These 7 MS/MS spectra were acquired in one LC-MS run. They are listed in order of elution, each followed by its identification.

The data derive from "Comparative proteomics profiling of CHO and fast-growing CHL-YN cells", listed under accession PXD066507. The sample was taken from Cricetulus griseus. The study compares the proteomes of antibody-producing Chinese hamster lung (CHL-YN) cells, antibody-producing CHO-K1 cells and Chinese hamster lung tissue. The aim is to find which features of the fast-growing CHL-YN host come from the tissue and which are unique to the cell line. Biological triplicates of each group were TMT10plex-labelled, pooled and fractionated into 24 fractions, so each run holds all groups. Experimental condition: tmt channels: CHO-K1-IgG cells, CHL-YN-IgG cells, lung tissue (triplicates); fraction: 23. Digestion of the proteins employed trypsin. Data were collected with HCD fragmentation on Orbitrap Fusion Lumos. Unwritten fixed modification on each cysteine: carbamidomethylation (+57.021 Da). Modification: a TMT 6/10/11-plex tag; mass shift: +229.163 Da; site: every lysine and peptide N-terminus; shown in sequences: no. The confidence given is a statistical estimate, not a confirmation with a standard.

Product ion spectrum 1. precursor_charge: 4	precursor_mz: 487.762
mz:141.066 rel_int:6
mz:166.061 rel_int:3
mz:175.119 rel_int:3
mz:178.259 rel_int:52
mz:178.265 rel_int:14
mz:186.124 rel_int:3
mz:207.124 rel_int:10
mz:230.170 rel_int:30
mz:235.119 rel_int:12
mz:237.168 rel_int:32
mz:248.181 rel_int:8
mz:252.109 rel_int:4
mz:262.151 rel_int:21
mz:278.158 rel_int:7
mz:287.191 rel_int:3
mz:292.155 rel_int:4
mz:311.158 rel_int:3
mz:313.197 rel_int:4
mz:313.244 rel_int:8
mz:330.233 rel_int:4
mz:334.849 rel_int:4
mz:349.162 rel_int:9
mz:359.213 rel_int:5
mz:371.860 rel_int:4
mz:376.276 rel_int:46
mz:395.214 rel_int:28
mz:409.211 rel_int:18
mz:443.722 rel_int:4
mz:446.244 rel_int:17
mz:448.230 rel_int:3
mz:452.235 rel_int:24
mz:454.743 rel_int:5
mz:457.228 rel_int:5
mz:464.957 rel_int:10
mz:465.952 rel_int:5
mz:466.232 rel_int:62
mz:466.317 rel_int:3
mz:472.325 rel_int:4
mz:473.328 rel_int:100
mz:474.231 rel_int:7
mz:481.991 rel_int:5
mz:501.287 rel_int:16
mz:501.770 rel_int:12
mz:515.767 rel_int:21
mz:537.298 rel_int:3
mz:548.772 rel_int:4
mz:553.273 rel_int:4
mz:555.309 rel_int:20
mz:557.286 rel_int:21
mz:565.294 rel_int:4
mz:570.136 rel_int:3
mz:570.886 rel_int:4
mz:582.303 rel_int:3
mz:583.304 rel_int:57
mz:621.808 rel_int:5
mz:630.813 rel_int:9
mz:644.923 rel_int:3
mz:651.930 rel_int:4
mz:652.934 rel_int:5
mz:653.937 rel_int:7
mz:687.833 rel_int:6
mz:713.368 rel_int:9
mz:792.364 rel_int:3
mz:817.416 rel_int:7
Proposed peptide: ESHPHNVTENTPK
Confidence in the match: confident
Modifications: only the fixed ones | Chemical formula: C78[13C]8H136N22[15N]2O27 | Order not shown by the fragments: P4-H5, T8-E9
Annotation: 376.276 is y1; 473.328 is y2; 237.168 is y2²⁺; 359.213 is b1; 446.244 is b2; 583.304 is b3; 292.155 is b3²⁺; 817.416 is b5; 409.211 is b5²⁺; 466.232 is b6²⁺; 311.158 is b6³⁺; 515.767 is b7²⁺; 630.813 is b9²⁺; 687.833 is b10²⁺; 565.294 is b3-H2O; 457.228 is b6-H2O²⁺; 557.286 is b8-H2O²⁺; 621.808 is b9-H2O²⁺; 555.309 is a3; 207.124 is int. HP-CO; 235.119 is int. HP; 252.109 is int. HN; 349.162 is int. PHN; 448.230 is int. PHNV; 230.170 is cleaved tag

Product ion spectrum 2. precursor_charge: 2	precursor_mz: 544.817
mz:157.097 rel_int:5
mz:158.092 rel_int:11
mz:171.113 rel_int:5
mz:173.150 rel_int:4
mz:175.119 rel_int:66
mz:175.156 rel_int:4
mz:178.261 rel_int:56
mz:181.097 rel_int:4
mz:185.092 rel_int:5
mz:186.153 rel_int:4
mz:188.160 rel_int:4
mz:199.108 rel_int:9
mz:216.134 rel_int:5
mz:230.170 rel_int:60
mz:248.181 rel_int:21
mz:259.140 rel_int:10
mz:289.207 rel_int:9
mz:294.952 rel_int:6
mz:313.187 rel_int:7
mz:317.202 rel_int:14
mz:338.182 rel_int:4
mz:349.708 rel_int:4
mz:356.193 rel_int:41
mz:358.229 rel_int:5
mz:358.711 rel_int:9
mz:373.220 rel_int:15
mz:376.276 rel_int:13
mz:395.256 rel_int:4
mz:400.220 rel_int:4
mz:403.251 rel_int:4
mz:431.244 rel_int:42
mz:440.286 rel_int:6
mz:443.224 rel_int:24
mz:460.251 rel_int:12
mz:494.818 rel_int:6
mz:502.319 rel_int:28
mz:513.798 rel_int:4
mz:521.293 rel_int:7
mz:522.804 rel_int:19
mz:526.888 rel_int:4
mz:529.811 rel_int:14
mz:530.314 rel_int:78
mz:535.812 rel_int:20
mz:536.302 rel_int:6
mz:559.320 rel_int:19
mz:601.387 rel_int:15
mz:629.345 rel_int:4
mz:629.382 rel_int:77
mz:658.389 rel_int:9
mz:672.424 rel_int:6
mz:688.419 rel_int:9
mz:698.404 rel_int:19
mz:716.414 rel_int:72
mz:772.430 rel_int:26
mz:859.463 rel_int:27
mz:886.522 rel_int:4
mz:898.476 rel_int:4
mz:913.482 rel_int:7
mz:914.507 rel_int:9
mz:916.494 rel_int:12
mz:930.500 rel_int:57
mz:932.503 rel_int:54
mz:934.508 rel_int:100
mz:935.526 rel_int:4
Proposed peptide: SNVVSPTR
Confidence in the match: confident
Modifications: only the fixed ones | Chemical formula: C43[13C]4H82N13[15N]O15 | Order not shown by the fragments: P6-T7
Annotation: 175.119 is y1; 373.220 is y3; 460.251 is y4; 559.320 is y5; 658.389 is y6; 772.430 is y7; 317.202 is b1; 431.244 is b2; 530.314 is b3; 629.382 is b4; 716.414 is b5; 914.507 is b7; 158.092 is y1-NH3; 259.140 is y2-NH3; 356.193 is y3-NH3; 443.224 is y4-NH3; 698.404 is b5-H2O; 289.207 is a1; 403.251 is a2; 502.319 is a3; 601.387 is a4; 688.419 is a5; 886.522 is a7; 535.812 is parent-H2O²⁺; 536.302 is parent-NH3²⁺; 157.097 is int. SP-CO; 171.113 is int. PT-CO; 181.097 is int. PT-H2O; 185.092 is int. SP; 199.108 is int. PT; 313.187 is int. NVV; 400.220 is int. NVVS; 230.170 is cleaved tag

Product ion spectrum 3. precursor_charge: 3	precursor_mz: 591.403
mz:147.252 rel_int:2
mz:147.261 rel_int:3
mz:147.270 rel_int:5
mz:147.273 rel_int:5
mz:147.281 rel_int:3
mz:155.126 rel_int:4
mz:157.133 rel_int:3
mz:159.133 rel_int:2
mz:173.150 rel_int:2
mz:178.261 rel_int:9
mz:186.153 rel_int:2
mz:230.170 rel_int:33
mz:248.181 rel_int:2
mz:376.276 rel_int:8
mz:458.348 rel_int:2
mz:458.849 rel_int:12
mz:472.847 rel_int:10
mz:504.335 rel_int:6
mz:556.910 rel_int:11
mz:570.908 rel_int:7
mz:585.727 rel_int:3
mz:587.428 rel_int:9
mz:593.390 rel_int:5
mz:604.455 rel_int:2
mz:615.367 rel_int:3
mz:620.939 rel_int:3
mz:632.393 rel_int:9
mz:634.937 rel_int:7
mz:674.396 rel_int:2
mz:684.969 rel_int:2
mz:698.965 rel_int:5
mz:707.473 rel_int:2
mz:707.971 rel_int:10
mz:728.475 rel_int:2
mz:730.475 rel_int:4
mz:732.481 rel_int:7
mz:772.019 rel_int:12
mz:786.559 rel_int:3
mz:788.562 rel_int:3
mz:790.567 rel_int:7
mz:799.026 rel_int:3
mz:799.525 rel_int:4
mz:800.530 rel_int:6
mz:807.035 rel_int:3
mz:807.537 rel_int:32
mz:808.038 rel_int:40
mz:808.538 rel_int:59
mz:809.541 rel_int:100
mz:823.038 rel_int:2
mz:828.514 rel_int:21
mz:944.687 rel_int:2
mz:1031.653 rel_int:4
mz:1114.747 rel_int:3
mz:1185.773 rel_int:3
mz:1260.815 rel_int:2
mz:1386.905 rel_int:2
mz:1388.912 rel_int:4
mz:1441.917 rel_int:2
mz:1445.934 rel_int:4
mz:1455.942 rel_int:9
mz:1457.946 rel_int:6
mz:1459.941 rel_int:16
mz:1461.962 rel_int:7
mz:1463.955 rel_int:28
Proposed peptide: KKPVQQK
Confidence in the match: confident
Modifications: only the fixed ones | Chemical formula: C70[13C]16H150N16[15N]4O18 | Order not shown by the fragments: P3-V4
Annotation: 376.276 is y1; 504.335 is y2; 632.393 is y3; 828.514 is y5; 1185.773 is y6; 593.390 is y6²⁺; 587.428 is b1; 944.687 is b2; 472.847 is b2²⁺; 570.908 is b4²⁺; 634.937 is b5²⁺; 698.965 is b6²⁺; 615.367 is y3-NH3; 585.727 is parent-NH3³⁺; 230.170 is cleaved tag

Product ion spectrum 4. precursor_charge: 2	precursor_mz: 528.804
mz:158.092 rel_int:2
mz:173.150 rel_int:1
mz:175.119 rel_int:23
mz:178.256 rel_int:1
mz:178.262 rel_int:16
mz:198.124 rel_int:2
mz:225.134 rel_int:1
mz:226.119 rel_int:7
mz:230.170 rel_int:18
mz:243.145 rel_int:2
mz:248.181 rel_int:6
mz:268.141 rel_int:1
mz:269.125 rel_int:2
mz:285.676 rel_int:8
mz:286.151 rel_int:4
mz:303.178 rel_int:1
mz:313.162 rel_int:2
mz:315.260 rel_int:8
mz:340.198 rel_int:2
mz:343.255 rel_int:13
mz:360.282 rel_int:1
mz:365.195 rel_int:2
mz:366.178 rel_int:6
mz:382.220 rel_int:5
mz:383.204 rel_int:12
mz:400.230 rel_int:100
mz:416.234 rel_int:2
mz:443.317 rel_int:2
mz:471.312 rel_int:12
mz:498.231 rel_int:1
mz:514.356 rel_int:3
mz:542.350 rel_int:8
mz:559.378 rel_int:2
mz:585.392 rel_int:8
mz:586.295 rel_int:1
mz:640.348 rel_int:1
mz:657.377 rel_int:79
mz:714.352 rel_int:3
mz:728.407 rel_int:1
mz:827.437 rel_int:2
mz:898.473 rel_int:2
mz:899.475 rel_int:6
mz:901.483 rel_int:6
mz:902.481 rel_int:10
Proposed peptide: LQADPQR
Confidence in the match: confident
Modifications: only the fixed ones | Chemical formula: C42[13C]4H78N13[15N]O14 | Order not shown by the fragments: none
Annotation: 175.119 is y1; 303.178 is y2; 400.230 is y3; 586.295 is y5; 714.352 is y6; 343.255 is b1; 471.312 is b2; 542.350 is b3; 657.377 is b4; 158.092 is y1-NH3; 286.151 is y2-NH3; 382.220 is y3-H2O; 383.204 is y3-NH3; 498.231 is y4-NH3; 640.348 is b4-NH3; 315.260 is a1; 443.317 is a2; 514.356 is a3; 198.124 is int. PQ-CO; 226.119 is int. PQ; 230.170 is cleaved tag

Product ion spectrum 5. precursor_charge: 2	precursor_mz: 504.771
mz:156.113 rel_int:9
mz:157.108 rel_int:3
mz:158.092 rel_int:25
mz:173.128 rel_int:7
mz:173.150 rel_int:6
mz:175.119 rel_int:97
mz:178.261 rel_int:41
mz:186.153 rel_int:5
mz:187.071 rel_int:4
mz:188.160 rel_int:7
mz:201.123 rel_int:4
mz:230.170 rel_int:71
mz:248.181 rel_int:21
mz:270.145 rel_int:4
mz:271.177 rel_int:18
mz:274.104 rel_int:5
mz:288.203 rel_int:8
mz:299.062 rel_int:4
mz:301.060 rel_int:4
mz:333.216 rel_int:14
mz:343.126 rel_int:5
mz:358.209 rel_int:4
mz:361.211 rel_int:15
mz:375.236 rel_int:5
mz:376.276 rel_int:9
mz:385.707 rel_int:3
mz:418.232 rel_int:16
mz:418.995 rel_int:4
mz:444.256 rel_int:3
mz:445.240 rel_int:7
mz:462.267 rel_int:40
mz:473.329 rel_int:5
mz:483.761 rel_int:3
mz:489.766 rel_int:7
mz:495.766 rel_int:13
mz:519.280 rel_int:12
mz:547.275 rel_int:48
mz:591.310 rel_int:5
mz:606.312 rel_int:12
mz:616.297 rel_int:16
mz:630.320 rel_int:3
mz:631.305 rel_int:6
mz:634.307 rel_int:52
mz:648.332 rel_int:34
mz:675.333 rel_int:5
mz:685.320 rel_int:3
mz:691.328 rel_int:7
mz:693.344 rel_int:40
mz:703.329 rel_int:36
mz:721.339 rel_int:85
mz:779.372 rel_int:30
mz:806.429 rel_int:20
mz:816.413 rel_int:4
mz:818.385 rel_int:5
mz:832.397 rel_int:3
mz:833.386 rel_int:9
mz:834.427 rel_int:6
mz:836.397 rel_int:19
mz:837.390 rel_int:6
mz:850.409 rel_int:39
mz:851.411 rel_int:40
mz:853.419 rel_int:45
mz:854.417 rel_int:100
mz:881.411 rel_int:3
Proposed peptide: MGESSLR
Confidence in the match: confident
Modifications: only the fixed ones | Chemical formula: C38[13C]4H74N11[15N]O14S | Order not shown by the fragments: none
Annotation: 175.119 is y1; 288.203 is y2; 375.236 is y3; 462.267 is y4; 591.310 is y5; 648.332 is y6; 361.211 is b1; 418.232 is b2; 547.275 is b3; 634.307 is b4; 721.339 is b5; 834.427 is b6; 157.108 is y1-H2O; 158.092 is y1-NH3; 271.177 is y2-NH3; 358.209 is y3-NH3; 444.256 is y4-H2O; 445.240 is y4-NH3; 630.320 is y6-H2O; 631.305 is y6-NH3; 616.297 is b4-H2O; 703.329 is b5-H2O; 816.413 is b6-H2O; 333.216 is a1; 519.280 is a3; 606.312 is a4; 693.344 is a5; 806.429 is a6; 495.766 is parent-H2O²⁺; 173.128 is int. SL-CO; 187.071 is int. GE; 201.123 is int. SL; 274.104 is int. GES; 230.170 is cleaved tag

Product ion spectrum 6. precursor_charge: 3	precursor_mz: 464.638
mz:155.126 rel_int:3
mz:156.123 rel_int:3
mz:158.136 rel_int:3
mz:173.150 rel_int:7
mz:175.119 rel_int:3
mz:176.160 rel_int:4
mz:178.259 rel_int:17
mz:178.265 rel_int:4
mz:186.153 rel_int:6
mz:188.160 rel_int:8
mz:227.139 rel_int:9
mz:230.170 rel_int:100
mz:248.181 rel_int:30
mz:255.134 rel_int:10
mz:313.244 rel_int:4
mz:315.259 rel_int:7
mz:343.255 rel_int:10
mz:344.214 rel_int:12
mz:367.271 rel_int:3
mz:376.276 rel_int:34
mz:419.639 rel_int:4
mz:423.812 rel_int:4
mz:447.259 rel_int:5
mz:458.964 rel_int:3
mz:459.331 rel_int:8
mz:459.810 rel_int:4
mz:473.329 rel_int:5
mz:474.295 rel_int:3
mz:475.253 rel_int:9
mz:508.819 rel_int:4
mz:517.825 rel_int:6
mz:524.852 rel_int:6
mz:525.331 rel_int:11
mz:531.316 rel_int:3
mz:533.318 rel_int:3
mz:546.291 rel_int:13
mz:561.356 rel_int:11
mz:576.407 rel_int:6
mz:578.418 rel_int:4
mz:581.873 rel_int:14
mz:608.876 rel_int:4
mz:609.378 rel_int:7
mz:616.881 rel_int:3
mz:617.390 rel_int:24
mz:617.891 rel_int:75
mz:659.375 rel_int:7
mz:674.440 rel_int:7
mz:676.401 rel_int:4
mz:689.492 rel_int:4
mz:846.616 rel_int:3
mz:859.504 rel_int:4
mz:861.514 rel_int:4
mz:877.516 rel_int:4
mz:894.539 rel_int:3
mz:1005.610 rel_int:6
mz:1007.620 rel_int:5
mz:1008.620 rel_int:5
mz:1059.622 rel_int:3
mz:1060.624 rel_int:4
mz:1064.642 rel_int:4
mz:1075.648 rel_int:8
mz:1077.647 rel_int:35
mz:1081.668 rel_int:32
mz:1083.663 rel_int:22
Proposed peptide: LMGAGKK
Confidence in the match: probable
Modifications: only the fixed ones | Chemical formula: C54[13C]12H117N12[15N]3O14S | Order not shown by the fragments: A4-G5
Annotation: 376.276 is y1; 367.271 is y2²⁺; 459.810 is y5²⁺; 525.331 is y6²⁺; 343.255 is b1; 474.295 is b2; 531.316 is b3; 659.375 is b5; 508.819 is b6²⁺; 315.259 is a1; 458.964 is parent-NH3³⁺; 230.170 is cleaved tag

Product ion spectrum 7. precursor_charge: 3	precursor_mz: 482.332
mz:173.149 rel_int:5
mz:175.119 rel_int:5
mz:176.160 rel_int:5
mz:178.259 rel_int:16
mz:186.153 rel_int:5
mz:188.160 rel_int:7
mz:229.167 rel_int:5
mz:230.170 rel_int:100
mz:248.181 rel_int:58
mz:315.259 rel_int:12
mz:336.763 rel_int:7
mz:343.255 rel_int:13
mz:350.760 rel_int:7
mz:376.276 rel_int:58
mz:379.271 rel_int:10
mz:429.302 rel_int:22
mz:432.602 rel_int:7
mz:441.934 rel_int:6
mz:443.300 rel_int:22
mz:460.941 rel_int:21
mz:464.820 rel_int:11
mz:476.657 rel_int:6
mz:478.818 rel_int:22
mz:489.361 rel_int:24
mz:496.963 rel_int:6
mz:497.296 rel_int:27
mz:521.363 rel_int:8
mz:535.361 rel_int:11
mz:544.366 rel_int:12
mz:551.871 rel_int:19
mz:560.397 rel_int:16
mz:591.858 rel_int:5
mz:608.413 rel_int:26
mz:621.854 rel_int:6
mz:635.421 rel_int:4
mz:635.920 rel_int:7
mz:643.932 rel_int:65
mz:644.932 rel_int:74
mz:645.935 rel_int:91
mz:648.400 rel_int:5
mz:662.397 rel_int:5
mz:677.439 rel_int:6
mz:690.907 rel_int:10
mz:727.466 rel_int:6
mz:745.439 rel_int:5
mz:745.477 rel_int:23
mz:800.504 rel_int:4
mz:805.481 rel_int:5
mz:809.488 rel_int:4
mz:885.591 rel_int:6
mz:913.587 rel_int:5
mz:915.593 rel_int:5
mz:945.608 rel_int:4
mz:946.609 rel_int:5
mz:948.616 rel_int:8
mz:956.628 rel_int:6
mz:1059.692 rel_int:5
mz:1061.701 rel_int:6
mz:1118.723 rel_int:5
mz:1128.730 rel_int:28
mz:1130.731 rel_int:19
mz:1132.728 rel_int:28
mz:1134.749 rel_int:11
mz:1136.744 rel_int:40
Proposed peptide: LKGQALK
Confidence in the match: confident
Modifications: only the fixed ones | Chemical formula: C58[13C]12H124N13[15N]3O15 | Order not shown by the fragments: none
Annotation: 376.276 is y1; 489.361 is y2; 560.397 is y3; 745.477 is y5; 551.871 is y6²⁺; 343.255 is b1; 350.760 is b2²⁺; 379.271 is b3²⁺; 885.591 is b4; 443.300 is b4²⁺; 956.628 is b5; 478.818 is b5²⁺; 535.361 is b6²⁺; 315.259 is a1; 476.657 is parent-NH3³⁺; 230.170 is cleaved tag